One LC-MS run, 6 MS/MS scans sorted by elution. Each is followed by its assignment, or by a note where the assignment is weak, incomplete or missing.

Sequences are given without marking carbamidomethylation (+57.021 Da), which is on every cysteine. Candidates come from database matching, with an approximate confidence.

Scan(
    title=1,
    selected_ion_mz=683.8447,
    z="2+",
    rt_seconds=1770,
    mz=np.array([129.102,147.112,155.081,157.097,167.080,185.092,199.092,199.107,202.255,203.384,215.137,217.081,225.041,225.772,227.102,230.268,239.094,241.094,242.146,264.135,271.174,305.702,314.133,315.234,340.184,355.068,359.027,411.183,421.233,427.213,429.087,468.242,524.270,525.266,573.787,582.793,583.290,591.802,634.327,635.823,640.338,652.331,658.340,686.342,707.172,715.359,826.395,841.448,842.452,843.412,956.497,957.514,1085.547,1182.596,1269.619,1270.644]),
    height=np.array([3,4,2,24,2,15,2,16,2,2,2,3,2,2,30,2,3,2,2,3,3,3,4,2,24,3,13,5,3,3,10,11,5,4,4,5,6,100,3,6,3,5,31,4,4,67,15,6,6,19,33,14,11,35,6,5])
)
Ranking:
#1 PSPELQGPPSTEK, probability 99%
Chemical formula: C59H95N15O22; Error: -2.0 ppm; Intensity explained: 80%; Protein match: Bcl-2-like protein 12 (BCL2L12, Q9HB09); Precursor neutral mass: 1365.675 Da; Order not fixed by the main ion series: P8-E12
Ion assignments:
- 147.112: y1
- 658.340: y6
- 715.359: y7
- 843.412: y8
- 956.497: y9
- 1085.547: y10
- 1182.596: y11
- 591.802: y11++
- 1269.619: y12
- 185.092: b2
- 411.183: b4
- 524.270: b5
- 652.331: b6
- 129.102: y1-H2O
- 826.395: y8-NH3
- 582.793: y11-H2O++
- 583.290: y11-NH3++
- 167.080: b2-H2O
- 264.135: b3-H2O
- 157.097: a2
- 155.081: internal GP
- 199.107: internal PE-CO
- 227.102: internal PE
- 314.133: internal SPE
- 340.184: internal PEL
- 468.242: internal PELQ
- 525.266: internal PELQG

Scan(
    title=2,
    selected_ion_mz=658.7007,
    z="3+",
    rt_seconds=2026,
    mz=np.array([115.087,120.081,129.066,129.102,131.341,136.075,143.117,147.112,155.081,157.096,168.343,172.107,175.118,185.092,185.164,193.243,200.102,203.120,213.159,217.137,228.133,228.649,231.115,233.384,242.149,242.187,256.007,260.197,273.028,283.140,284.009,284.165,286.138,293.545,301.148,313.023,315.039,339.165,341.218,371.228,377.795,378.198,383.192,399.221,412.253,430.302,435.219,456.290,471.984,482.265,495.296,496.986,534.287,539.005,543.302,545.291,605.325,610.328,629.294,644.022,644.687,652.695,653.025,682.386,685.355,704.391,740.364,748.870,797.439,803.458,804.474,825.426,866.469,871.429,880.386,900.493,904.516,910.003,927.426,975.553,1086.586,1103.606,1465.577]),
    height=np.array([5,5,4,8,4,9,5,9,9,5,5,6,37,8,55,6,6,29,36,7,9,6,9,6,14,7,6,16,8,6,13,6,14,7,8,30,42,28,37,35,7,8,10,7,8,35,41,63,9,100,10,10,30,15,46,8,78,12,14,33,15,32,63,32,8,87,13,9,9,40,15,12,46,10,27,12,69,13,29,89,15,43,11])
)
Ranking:
#1 EKSQ(+0.98)GKVLQATVVAVGSGSK, probability 70%
#2 EKSQGKVLQ(+0.98)ATVVAVGSGSK, probability 15%
#3 EKSQGKVLQATVVAVGSGSK at M+1, probability 10%
Protein match: 10 kDa heat shock protein, mitochondrial (HSPE1, P61604); Precursor neutral mass: 1973.080 Da
Ion assignments, taking the likeliest candidate:
- 147.112: y1
- 378.198: y4
- 435.219: y5
- 534.287: y6
- 605.325: y7
- 704.391: y8
- 803.458: y9
- 904.516: y10
- 975.553: y11
- 1103.606: y12
- 129.102: y1-H2O
- 1086.586: y12-NH3
- 543.302: y12-H2O++
- 652.695: prec-H2O+++
- 653.025: prec-NH3+++
- 228.133: internal AVG
- 283.140: internal QAT-H2O
- 301.148: internal QAT
- 341.218: internal VLQ
- 371.228: internal ATVV
- 412.253: internal VLQA

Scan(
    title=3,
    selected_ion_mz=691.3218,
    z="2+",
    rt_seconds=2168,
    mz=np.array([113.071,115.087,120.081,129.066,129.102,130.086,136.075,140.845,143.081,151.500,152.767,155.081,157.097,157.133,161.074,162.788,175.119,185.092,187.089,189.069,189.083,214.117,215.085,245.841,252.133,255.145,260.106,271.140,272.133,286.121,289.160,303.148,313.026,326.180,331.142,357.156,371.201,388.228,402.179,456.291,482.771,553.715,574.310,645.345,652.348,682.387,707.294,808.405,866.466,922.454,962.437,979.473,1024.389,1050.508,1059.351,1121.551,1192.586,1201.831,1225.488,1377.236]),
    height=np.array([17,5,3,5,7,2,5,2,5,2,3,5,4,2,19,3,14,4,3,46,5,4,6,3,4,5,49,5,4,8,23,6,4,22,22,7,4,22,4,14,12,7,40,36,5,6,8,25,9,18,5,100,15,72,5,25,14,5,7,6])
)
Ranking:
#1 GMAAAGNYAWVNR at M+1, probability 90%
Chemical formula: C60H89N19O17S; Intensity explained: 72%; Precursor neutral mass: 1380.629 Da (M+1 peak); Order not fixed by the main ion series: G1-M2
Ion assignments:
- 175.119: y1
- 289.160: y2
- 388.228: y3
- 574.310: y4
- 645.345: y5
- 808.405: y6
- 922.454: y7
- 979.473: y8
- 1050.508: y9
- 1121.551: y10
- 1192.586: y11
- 189.069: b2
- 260.106: b3
- 331.142: b4
- 402.179: b5
- 272.133: y2-NH3
- 371.201: y3-NH3
- 962.437: y8-NH3
- 161.074: a2
- 303.148: a4
- 115.087: internal AA-CO
- 129.066: internal AG
- 143.081: internal AA
- 214.117: internal VN
- 271.140: internal AAAG
- 136.075: imm. Y

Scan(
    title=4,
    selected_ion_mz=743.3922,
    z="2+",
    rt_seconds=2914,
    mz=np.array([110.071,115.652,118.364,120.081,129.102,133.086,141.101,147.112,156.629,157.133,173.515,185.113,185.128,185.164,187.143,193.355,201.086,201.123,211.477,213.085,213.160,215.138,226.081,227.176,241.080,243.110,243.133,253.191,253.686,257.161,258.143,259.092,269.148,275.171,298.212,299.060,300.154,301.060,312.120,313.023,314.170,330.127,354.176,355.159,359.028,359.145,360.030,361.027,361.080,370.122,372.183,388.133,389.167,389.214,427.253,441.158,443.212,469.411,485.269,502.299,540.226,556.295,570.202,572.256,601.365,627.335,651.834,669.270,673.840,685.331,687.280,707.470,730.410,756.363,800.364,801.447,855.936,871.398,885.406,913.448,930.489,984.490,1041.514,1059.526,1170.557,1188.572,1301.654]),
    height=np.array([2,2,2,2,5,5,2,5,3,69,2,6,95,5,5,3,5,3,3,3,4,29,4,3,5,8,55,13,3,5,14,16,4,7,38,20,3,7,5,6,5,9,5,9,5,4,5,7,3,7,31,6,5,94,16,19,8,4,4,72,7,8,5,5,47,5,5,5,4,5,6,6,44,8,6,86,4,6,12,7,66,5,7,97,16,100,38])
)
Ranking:
#1 ALLEEEAEVINQK, probability 99%
Chemical formula: C64H108N16O24; Error: -1.6 ppm; Intensity explained: 82%; Protein match: Bcl-2-like protein 12 (BCL2L12, Q9HB09); Precursor neutral mass: 1484.770 Da; Order not fixed by the main ion series: A1-L2
Ion assignments:
- 147.112: y1
- 275.171: y2
- 389.214: y3
- 502.299: y4
- 601.365: y5
- 730.410: y6
- 801.447: y7
- 930.489: y8
- 1059.526: y9
- 1188.572: y10
- 1301.654: y11
- 185.128: b2
- 298.212: b3
- 427.253: b4
- 556.295: b5
- 685.331: b6
- 885.406: b8
- 984.490: b9
- 129.102: y1-H2O
- 257.161: y2-H2O
- 258.143: y2-NH3
- 372.183: y3-NH3
- 485.269: y4-NH3
- 913.448: y8-NH3
- 1041.514: y9-H2O
- 1170.557: y10-H2O
- 157.133: a2
- 185.164: internal VI-CO
- 201.086: internal EA
- 213.160: internal VI
- 215.138: internal LE-CO
- 227.176: internal LL
- 241.080: internal EE-H2O
- 243.110: internal NQ
- 243.133: internal LE
- 259.092: internal EE
- 300.154: internal AEV
- 312.120: internal EEA-H2O
- 330.127: internal EEA
- 370.122: internal EEE-H2O
- 388.133: internal EEE

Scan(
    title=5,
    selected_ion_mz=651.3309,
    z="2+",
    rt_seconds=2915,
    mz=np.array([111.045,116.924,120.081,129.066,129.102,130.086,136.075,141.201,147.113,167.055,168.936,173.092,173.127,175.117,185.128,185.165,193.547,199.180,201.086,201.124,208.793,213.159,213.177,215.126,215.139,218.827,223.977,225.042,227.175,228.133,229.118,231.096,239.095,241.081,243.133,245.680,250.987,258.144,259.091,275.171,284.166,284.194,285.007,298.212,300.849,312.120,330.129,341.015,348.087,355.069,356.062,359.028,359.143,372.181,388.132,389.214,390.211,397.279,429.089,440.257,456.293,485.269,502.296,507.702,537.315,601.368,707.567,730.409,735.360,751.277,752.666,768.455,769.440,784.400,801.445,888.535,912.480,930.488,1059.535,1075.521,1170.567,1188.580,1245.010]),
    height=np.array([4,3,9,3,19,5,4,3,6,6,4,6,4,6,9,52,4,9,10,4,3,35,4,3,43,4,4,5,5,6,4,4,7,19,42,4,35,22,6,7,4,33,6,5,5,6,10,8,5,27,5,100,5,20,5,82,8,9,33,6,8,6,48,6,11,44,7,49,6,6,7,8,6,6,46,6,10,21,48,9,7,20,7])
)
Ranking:
#1 LEEEAEVINQK, probability 99%
Chemical formula: C55H92N14O22; Error: -2.9 ppm; Intensity explained: 58%; Protein match: Bcl-2-like protein 12 (BCL2L12, Q9HB09); Precursor neutral mass: 1300.647 Da; Order not fixed by the main ion series: none
Ion assignments:
- 147.113: y1
- 275.171: y2
- 389.214: y3
- 502.296: y4
- 601.368: y5
- 730.409: y6
- 801.445: y7
- 930.488: y8
- 1059.535: y9
- 1188.580: y10
- 243.133: b2
- 129.102: y1-H2O
- 130.086: y1-NH3
- 258.144: y2-NH3
- 485.269: y4-NH3
- 912.480: y8-H2O
- 1170.567: y10-H2O
- 215.139: a2
- 173.092: internal EA-CO
- 185.165: internal VI-CO
- 201.086: internal EA
- 201.124: internal EV-CO
- 213.159: internal VI
- 228.133: internal IN
- 229.118: internal EV
- 231.096: internal EE-CO
- 241.081: internal EE-H2O
- 259.091: internal EE
- 312.120: internal EEA-H2O
- 330.129: internal EEA
- 388.132: internal EEE

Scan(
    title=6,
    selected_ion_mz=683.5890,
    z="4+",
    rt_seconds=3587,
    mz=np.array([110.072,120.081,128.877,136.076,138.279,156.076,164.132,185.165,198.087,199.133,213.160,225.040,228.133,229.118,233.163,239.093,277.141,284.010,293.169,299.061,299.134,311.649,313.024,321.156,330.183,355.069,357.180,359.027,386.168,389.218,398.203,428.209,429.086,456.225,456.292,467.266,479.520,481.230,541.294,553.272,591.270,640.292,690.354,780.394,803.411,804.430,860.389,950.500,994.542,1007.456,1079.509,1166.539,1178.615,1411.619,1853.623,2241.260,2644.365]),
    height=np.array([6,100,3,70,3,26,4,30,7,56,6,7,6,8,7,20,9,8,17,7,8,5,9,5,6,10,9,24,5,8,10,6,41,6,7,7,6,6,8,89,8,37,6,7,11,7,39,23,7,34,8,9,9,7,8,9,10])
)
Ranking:
#1 IVGAEVAYFVEFLQSAFGYSPSNVH, probability 90%
Chemical formula: C129H183N29O37; Error: -2.2 ppm; Intensity explained: 55%; Protein match: Pancreatic triacylglycerol lipase (PNLIP, P16233); Precursor neutral mass: 2730.327 Da; Order not fixed by the main ion series: I1-V2, G3-F9, V10-E11, F12-A16, G18-S20, S22-V24
Ion assignments:
- 156.076: y1
- 456.225: y4
- 553.272: y5
- 277.141: y5++
- 860.389: y8
- 1007.456: y9
- 213.160: b2
- 950.500: b9
- 1178.615: b11
- 311.649: y6-H2O++
- 185.165: a2
- 228.133: internal VGA
- 229.118: internal EV
- 299.134: internal PSN
- 357.180: internal VGAE
- 386.168: internal SPSN
- 389.218: internal FLQ
- 398.203: internal PSNV
- 110.072: imm. H
- 120.081: imm. F
- 136.076: imm. Y

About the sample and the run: Organism of origin: Homo sapiens. Precursors were fragmented using HCD.